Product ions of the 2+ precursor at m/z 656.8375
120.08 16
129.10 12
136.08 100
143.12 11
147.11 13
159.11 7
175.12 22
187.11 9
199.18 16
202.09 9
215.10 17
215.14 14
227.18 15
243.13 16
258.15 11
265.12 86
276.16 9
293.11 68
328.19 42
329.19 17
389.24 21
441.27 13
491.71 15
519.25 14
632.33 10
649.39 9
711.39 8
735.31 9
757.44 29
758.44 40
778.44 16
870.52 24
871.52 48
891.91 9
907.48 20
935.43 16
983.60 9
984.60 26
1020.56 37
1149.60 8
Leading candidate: YELEEFIIEK
Confidence: 0.99
Modifications: none
Explained intensity: 56%
Bonds covered: 8 of 9
Observed mass: 1311.660 Da
Order not shown by the fragments: F6-I7
Fragment annotation:
ion	m/z
immonium Y	136.08
a2	265.12
b2	293.11
y8	1020.56
y3	389.24
y7	907.48
internal-EL	243.13
internal-II-CO	199.18
y6	778.44
immonium F	120.08
internal-II	227.18
internal-LEEF	519.25
internal-EL-CO	215.14
y1	147.11
y1-H2O	129.10
y2-H2O	258.15
y5	649.39
y2	276.16
y9	1149.60

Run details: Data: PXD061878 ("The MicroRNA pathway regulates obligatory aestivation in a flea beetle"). The sample originates from Psylliodes chrysocephalus. The sample: material: whole body, adult females (pool of 4). The peptides result from digestion with trypsin. Mass spectrometer Q Exactive, fragmentation HCD.